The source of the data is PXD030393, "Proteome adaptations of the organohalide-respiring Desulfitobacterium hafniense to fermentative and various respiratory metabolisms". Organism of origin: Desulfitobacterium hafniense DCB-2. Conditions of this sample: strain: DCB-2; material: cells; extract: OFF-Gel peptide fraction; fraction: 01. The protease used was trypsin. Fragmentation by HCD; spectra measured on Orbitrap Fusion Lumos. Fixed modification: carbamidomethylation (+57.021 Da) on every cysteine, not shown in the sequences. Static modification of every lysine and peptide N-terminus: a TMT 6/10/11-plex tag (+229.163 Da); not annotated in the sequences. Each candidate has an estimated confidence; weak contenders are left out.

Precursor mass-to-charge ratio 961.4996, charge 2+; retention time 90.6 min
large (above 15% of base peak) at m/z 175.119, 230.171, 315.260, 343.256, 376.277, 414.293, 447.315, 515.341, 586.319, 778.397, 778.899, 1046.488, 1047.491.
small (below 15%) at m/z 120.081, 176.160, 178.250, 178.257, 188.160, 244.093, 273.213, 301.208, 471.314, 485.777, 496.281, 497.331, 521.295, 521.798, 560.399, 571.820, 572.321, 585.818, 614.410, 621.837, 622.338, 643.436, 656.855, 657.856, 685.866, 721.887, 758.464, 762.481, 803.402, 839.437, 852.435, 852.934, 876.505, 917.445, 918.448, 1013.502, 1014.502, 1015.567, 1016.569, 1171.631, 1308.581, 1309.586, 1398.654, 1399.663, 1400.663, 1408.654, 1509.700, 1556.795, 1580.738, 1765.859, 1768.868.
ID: IATVFDENGNLTNER
ID confidence: high, 99%
PTMs: only the fixed ones
Elemental formula: C79[13C]4H133N22[15N]O29
Precursor error: +5.3 ppm
Intensity explained: 39%
Bonds covered: 8 of 14
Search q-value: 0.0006
From protein: NADPH-dependent FMN reductase (Dhaf_2303, B8FTA0)
Taxon: Desulfitobacterium hafniense
Neutral mass: 1920.985 Da
Termini: one end was not made by the enzyme
Peak labels:
230.171  intact tag
343.256  b1
315.260  a1
414.293  b2
515.341  b3
1047.491  y9 iso1
1046.488  y9
175.119  y1
614.410  b4
120.081  imm(F)
876.505  b6
917.445  y8
497.331  b3-H2O
1308.581  y11
803.402  y7